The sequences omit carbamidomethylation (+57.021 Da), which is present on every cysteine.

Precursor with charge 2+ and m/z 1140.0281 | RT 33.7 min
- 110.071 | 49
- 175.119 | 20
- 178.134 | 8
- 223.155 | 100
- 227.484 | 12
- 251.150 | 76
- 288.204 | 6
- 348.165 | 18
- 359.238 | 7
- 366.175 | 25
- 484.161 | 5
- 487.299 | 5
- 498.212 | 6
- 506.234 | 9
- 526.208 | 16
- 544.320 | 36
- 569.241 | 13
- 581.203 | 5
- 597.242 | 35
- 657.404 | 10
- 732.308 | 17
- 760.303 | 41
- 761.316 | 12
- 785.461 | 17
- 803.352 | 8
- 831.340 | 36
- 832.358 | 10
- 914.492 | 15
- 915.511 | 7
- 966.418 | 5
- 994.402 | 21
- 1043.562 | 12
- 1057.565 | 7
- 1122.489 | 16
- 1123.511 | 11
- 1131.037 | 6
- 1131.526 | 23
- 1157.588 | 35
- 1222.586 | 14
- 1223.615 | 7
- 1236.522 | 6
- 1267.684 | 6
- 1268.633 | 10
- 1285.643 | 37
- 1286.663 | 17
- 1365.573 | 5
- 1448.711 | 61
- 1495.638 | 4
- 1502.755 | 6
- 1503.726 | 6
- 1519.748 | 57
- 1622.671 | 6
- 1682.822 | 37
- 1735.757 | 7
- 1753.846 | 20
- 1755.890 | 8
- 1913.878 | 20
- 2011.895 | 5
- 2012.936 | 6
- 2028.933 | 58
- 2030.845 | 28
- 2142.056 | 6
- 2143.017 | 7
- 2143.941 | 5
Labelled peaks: none made
Top candidate: none found

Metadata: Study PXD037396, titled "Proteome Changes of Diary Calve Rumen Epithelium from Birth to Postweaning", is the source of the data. The sample analysed here came from Bos taurus. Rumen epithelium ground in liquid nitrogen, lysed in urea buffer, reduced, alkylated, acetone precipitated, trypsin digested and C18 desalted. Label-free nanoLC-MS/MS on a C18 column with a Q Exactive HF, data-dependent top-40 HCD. Experimental condition: strain: Holstein; material: rumen epithelium. Digestion was done with trypsin. Instrument = Q Exactive HF; fragmentation = HCD.